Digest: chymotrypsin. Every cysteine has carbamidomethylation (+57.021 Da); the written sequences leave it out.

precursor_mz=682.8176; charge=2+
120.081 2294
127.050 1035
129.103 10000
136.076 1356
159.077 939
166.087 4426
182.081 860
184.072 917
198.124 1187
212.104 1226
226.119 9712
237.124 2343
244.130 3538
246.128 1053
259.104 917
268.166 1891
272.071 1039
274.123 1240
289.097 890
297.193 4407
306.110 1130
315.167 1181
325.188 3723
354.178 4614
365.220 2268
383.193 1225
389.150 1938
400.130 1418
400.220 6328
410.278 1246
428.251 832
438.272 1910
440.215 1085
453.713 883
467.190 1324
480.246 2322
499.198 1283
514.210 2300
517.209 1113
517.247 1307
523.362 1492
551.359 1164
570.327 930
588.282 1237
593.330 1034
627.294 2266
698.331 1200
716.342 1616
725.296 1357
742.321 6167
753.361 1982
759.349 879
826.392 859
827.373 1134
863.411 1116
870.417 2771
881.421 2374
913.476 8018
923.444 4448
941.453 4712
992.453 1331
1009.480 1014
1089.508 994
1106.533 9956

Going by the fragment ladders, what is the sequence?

A neutral mass of 1363.621 Da follows from the precursor at m/z 682.8176 with charge 2+.

Reading from the C-terminal end, the y series starts at water plus a proton (19.018):
y1 166.087: +147.069 = F
y2 237.124: +71.037 = A
y3 365.220: +128.096 = K
y4 480.246: +115.026 = D
y5 593.330: +113.084 = L/I
y6 753.361: +160.031 = C(+57.02)
y7 881.421: +128.060 = Q
y8 1009.480: +128.059 = Q
y9 1106.533: +97.053 = P
MH+ exceeds the last y ion by 258.09, corresponding to tentatively E + E

From these steps alone: (258.09 Da)PQQCLDKAF. Leu and Ile weigh the same, so both are written L.

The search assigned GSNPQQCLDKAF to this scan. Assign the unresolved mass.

GSN weighs 258.096, for the gap of 258.09.
Total: 1363.619 Da calculated, 1363.621 Da from the precursor.

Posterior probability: 99%
Assignments:
ion	m/z
y1 +F	166.09
y2 +A	237.12
y3 +K	365.22
y4 +D	480.25
y5 +L	593.33
y6 +C	753.36
y7 +Q	881.42
y8 +Q	1009.48
y9 +P	1106.53
b3 +GSN	259.10
y7-H2O	863.41
y8-NH3	992.45
y9-NH3	1089.51
b2-H2O	127.05
b5-NH3	467.19
DKA internal	315.17
PQQ internal	354.18
CLD internal	389.15
LDKA internal	428.25
PQQC internal	514.21
QCLD internal	517.21
CLDK internal	517.25
PQQCL internal	627.29
PQQCLD internal	742.32
immonium F	120.08